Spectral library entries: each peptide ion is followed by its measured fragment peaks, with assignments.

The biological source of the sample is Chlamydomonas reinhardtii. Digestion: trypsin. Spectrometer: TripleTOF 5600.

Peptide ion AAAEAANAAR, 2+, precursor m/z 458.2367
mz:573.316 int:1000 / mz:502.267 int:750 <y5> / mz:773.394 int:750 <y8> /
mz:573.305 int:625 <y6> / mz:573.331 int:625 / mz:201.087 int:500 /
mz:502.280 int:500 / mz:573.299 int:500 / mz:773.375 int:500 /
mz:143.080 int:375 <b2> / mz:702.351 int:375 <y7> / mz:702.361 int:375 /
mz:702.378 int:375 / mz:773.363 int:375 / mz:343.165 int:250 <b4> /
mz:431.235 int:250 <y4> / mz:502.302 int:250 / mz:773.418 int:250 /
mz:115.081 int:125 / mz:115.087 int:125 <a2> / mz:143.087 int:125 /
mz:169.094 int:125 / mz:175.115 int:125 / mz:214.109 int:125 /
mz:214.118 int:125 <b3> / mz:272.127 int:125 / mz:300.166 int:125 <y3-NH3> /
mz:317.182 int:125 / mz:329.177 int:125 / mz:378.199 int:125 <y8-H2O(2+)> /
mz:387.203 int:125 <y8(2+)> / mz:431.216 int:125 / mz:431.251 int:125 /
mz:485.224 int:125 / mz:573.274 int:125 / mz:573.352 int:125 /
mz:688.379 int:125 / mz:702.339 int:125 / mz:773.343 int:125
How sure: 99%